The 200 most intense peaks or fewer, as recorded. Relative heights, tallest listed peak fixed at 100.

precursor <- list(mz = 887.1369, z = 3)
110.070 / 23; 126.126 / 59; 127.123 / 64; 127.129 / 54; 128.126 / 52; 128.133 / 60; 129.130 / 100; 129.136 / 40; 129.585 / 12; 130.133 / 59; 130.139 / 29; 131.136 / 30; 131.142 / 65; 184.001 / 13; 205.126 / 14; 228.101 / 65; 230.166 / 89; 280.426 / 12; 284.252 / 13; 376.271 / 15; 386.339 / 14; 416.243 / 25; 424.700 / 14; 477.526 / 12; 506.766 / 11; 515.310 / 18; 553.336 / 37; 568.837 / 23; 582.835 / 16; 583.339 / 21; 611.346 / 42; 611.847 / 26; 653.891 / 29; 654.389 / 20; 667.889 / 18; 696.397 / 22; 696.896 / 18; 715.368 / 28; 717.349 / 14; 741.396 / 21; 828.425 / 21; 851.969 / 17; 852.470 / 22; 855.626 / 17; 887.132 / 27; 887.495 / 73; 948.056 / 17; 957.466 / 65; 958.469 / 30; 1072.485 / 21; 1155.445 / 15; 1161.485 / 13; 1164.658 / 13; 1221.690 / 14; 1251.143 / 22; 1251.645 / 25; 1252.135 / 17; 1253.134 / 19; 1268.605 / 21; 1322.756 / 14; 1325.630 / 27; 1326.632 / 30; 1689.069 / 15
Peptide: (+229.16)-WVK(+229.16)YEGIGPVDESGMPIAPR
Match confidence: confident
PTMs: a TMT 6/10/11-plex tag on the N-terminus and a TMT 6/10/11-plex tag on K3
Chemical formula: C116[13C]8H193N27[15N]2O33S
Calculated mass: 2658.4245 Da
Backbone bonds with an ion: 11 of 19
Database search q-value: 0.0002
Protein's organism: Mus musculus
Identified fragments: reporter ion 126.126, reporter ion 127.123, reporter ion 127.129, reporter ion 128.126, reporter ion 128.133, reporter ion 129.130, reporter ion 129.136, reporter ion 130.133, reporter ion 130.139, reporter ion 131.136, reporter ion 131.142, cleaved tag 230.166, b1 416.243, b2 515.310, y5 553.336, b5 2+ 582.835, b5 2+ 13C 583.339, b6 2+ 611.346, b6 2+ 13C 611.847, b7 2+ 667.889, b8 2+ 696.397, b8 2+ 13C 696.896, y7 741.396, y8 828.425, b11 2+ 851.969, b11 2+ 13C 852.470, precursor 3+ 887.132, y9 957.466, y9 13C 958.469, y10 1072.485, b5 1164.658, b6 1221.690, y12 1268.605, y13 1325.630, y13 13C 1326.632

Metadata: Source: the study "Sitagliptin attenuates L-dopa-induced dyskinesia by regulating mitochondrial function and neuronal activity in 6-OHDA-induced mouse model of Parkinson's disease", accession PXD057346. Taxon: Mus musculus. The sample: run type: fraction series; material: striatum; mixed conditions: vehicle + L-dopa and sitagliptin + L-dopa; fraction: fraction 09. Proteolysis: trypsin. Setup: Orbitrap Exploris 240, HCD.